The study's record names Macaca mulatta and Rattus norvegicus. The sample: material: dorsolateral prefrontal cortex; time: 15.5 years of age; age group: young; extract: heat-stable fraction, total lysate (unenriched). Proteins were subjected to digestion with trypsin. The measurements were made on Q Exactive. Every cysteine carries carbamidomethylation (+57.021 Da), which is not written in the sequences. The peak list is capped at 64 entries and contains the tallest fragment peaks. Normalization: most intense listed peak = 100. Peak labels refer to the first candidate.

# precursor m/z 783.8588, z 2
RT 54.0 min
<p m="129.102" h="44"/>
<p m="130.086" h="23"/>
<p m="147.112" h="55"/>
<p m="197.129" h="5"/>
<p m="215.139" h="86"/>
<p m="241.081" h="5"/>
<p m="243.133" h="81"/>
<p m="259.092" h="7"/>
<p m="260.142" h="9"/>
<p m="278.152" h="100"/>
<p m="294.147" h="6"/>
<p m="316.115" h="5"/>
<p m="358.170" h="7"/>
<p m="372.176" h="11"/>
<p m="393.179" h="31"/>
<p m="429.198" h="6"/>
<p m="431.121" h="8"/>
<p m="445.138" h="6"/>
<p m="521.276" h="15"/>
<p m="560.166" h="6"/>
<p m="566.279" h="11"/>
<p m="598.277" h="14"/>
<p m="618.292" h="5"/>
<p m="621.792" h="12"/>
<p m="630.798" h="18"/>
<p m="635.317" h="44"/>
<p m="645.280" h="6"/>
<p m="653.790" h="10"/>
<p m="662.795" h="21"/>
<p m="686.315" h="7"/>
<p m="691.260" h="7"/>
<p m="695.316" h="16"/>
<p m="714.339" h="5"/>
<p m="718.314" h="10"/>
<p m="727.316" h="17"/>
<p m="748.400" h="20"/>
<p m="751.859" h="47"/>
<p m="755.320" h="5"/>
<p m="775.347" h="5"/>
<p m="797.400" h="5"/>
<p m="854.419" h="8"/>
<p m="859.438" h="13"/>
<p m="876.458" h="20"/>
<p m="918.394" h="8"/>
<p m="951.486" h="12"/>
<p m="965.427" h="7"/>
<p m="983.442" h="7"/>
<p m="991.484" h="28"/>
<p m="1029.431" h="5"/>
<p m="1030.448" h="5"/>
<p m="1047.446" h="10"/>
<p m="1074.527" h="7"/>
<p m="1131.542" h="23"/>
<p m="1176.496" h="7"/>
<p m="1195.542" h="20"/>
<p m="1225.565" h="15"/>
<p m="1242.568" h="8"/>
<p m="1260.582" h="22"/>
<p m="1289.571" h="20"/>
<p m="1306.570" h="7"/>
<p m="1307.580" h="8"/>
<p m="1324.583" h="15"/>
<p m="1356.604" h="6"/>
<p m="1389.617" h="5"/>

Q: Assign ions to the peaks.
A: 147.112 (y1) | 278.152 (y2) | 393.179 (y3) | 521.276 (y4) | 635.317 (y5) | 748.400 (y6) | 876.458 (y7) | 991.484 (y8) | 1195.542 (y10) | 598.277 (y10^2+) | 1324.583 (y11) | 662.795 (y11^2+) | 727.316 (y12^2+) | 243.133 (b2) | 372.176 (b3) | 429.198 (b4) | 691.260 (b6) | 1289.571 (b11) | 645.280 (b11^2+) | 129.102 (y1-H2O) | 130.086 (y1-NH3) | 260.142 (y2-H2O) | 618.292 (y5-NH3) | 859.438 (y7-NH3) | 1074.527 (y9-CH4SO) | 1131.542 (y10-CH4SO) | 566.279 (y10-CH4SO^2+) | 1260.582 (y11-CH4SO) | 1306.570 (y11-H2O) | 630.798 (y11-CH4SO^2+) | 653.790 (y11-H2O^2+) | 695.316 (y12-CH4SO^2+) | 718.314 (y12-H2O^2+) | 755.320 (b7-CH4SO) | 1225.565 (b11-CH4SO) | 1356.604 (b12-CH4SO) | 215.139 (a2) | 751.859 (precursor-CH4SO^2+) | 775.347 (precursor-NH3^2+) | 241.081 (int(EE-H2O)) | 259.092 (int(EE)) | 316.115 (int(EEG)) | 358.170 (int(NKD)) | 1307.580 (y11-H2O iso1)

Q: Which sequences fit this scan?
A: IEEGM(ox)DQINKDMK
Reliability: 99%

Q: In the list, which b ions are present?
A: b2, b3, b4, b6 and b11.

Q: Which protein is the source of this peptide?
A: Synaptosomal-associated protein 25 (SNAP25, P60877, Macaca mulatta), residues 60 to 72; the same sequence is also encoded elsewhere (other genes: 1).

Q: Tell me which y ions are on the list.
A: y1, y2, y3, y4, y5, y6, y7, y8, y10, y11 and y12.